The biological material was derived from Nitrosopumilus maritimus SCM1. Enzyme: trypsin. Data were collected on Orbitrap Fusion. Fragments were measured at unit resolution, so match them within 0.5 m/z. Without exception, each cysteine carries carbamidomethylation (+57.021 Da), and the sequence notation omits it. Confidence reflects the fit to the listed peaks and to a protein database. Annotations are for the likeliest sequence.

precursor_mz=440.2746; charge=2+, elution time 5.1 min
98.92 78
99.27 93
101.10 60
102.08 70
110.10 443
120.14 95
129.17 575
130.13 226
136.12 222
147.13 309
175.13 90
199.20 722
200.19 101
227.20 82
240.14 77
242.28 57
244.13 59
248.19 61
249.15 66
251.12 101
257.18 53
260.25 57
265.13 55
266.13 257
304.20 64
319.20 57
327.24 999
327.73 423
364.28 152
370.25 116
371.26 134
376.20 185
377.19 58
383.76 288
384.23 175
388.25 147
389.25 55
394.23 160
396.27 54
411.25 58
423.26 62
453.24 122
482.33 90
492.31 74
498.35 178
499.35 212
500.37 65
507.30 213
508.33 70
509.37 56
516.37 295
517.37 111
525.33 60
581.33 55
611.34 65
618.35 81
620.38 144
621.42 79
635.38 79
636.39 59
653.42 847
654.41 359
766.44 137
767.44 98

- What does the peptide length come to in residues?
  Its length is 7 residues.

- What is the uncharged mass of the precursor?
  M = (m/z − 1.00728) × 2 = 878.535 Da.

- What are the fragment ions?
  y(1)+ = 147.13; y(2)+ = 260.25; y(3)+ = 388.25; y(4)+ = 516.37; y(5)+ = 653.42; y(5)++ = 327.24; y(6)+ = 766.44; y(6)++ = 383.76; b(2)+ = 227.20; b(3)+ = 364.28; b(4)+ = 492.31; b(5)+ = 620.38; y(1)-H2O+ = 129.17; y(2)-H2O+ = 242.28; y(3)-H2O+ = 370.25; y(3)-NH3+ = 371.26; y(4)-H2O+ = 498.35; y(4)-NH3+ = 499.35; y(5)-H2O+ = 635.38; a(2)+ = 199.20; Imm-H = 110.10; y(3)+ 13C = 389.25; y(4)-NH3+ 13C = 500.37; y(4)+ 13C = 517.37; y(5)+ 13C = 654.41

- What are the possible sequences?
  IIHQQLK
Match confidence: 99%

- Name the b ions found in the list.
  b2, b3, b4 and b5.

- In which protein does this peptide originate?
  Bifunctional thiamine biosynthesis protein ThiDN (Nmar_0542, A9A225), residues 86 to 92.